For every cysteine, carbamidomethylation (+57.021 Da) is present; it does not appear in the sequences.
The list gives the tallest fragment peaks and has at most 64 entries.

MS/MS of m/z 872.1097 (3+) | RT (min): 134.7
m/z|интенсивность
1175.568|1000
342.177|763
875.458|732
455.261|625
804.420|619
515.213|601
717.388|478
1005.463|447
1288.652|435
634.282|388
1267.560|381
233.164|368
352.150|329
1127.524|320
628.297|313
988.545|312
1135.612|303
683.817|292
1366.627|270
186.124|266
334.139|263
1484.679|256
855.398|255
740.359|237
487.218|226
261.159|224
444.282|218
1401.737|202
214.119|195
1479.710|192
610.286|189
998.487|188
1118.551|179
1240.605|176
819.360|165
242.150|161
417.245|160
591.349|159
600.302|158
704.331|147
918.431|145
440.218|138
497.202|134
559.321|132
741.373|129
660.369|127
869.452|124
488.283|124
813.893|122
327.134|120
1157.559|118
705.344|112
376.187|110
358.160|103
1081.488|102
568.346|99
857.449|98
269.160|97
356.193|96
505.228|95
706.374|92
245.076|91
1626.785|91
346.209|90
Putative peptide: GLVEHFGDPEGEVLFIASGTAAAQAK - 99%
PTMs: none | Molecular formula: C117H180N30O38 | Theoretical neutral mass: 2613.3075 Da | Precursor mass error: -0.1 ppm | Intensity explained: 39% | Backbone bonds with an ion: 15 of 25 | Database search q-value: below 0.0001 | From protein: Ferredoxin oxidoreductase alpha subunit (forA1, O67254) | Organism: Aquifex aeolicus | Neutral mass: 2613.307 Da | Order taken from the database: G1-F6, G7-D8, P9-E10, G11-E12, Q24-K26
Identified fragments: 214.119 [AAA internal] | 342.177 [b6(2+)] | 346.209 [y3] | 417.245 [y4] | 488.283 [y5] | 559.321 [y6] | 634.282 [b12(2+)] | 660.369 [y7] | 683.817 [b13(2+)] | 717.388 [y8] | 804.420 [y9] | 813.893 [b15(2+)] | 855.398 [b8] | 857.449 [y10-H2O] | 875.458 [y10] | 988.545 [y11] | 1081.488 [b10] | 1135.612 [y12] | 1267.560 [b12] | 1366.627 [b13] | 1479.710 [b14] | 1626.785 [b15]

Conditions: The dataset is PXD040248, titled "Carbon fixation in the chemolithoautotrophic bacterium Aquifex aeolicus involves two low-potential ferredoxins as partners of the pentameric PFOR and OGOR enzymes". The analysed material came from Aquifex aeolicus. Sample conditions: strain: VF5; material: cells; medium: SME mineral medium with thiosulfate under H2/CO2; time: late exponential phase; extract: total protein extract (5% SDS), S-Trap digestion. Enzymatic digestion was performed using trypsin. Setup: Q Exactive, HCD.